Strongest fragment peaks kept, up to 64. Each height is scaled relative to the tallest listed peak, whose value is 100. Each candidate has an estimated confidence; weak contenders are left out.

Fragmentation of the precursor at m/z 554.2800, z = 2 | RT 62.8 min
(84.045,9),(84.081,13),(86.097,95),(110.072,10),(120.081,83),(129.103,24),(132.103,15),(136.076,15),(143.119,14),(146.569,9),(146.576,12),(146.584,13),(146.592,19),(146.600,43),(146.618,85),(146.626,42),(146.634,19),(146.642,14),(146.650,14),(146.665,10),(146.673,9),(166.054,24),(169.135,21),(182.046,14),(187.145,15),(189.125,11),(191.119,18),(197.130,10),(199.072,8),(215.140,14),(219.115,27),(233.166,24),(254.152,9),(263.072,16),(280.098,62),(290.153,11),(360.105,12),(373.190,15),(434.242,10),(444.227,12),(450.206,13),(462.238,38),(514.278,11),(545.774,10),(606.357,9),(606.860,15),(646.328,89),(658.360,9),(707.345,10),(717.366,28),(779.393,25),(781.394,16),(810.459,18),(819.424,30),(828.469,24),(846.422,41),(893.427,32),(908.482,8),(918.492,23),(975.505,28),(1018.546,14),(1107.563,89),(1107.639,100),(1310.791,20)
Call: FAATAPVGINM[+15.9949] - near certain
Modifications: oxidation on M11
Elemental formula: C49H78N12O15S
Calculated monoisotopic mass: 1106.5430 Da
Matched intensity: 44%
Bond coverage: 7 of 10
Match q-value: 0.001
Protein: Nuclear receptor coactivator 1 (NCOA1, Q15788)
Taxon: Homo sapiens
Order not shown by the fragments: F1-A2, P6-V7, G8-I9
Annotated peaks:
86.097 → L/I immonium
120.081 → F immonium
166.054 → y1
191.119 → a2
219.115 → b2
254.152 → int PVG
263.072 → y2-NH3
280.098 → y2
290.153 → b3
373.190 → b4-H2O
434.242 → a5
444.227 → b5-H2O
450.206 → y4
462.238 → b5
545.774 → p-NH3^2+
646.328 → y6
658.360 → b7
717.366 → y7
810.459 → b9-H2O
828.469 → b9
1107.563 → p

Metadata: Source organism: Homo sapiens. Recorded for this sample: run type: fraction series; strain: SK-N-MC expressing HLA-A*02:01; material: cells; health: Ewing sarcoma; treatment: untreated; extract: HLA class I peptides (bb7.2 immunoprecipitation); fraction: 1. Take into account that no protease digestion was applied to these peptides. Acquisition instrument: Orbitrap Fusion.